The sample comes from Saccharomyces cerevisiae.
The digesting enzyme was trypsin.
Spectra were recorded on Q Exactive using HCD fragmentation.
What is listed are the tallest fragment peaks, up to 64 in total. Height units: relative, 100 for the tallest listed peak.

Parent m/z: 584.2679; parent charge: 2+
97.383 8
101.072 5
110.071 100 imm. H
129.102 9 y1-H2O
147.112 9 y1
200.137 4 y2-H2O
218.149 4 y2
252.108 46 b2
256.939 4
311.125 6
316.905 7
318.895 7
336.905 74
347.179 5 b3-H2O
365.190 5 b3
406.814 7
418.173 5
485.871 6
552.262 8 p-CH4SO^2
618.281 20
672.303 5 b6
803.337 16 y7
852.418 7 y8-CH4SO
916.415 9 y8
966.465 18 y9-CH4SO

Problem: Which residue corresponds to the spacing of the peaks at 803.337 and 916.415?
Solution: The match is leucine or isoleucine (L/I): gap 113.078, residue mass 113.084.

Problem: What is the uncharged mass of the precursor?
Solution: 1166.521 Da, obtained as 2 × (m/z − 1.00728).

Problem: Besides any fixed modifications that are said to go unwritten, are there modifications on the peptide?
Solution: Yes: oxidation on M7.

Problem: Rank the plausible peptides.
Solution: HNISGYM[+15.9949]MAK
Assignment confidence: fairly high, 90%
Alternative assignments: HNISGYMM[+15.9949]AK [very low, 5%]
Same sequence; the site is what is uncertain.

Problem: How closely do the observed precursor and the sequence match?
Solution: 0.0 ppm, based on a calculated m/z of 584.2679.

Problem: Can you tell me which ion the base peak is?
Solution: Identity of m/z 110.071: imm. H - the immonium ion of histidine.

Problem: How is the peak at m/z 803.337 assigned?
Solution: m/z 803.337 represents y7, namely the last 7 residues (SGYMMAK), charge 1+.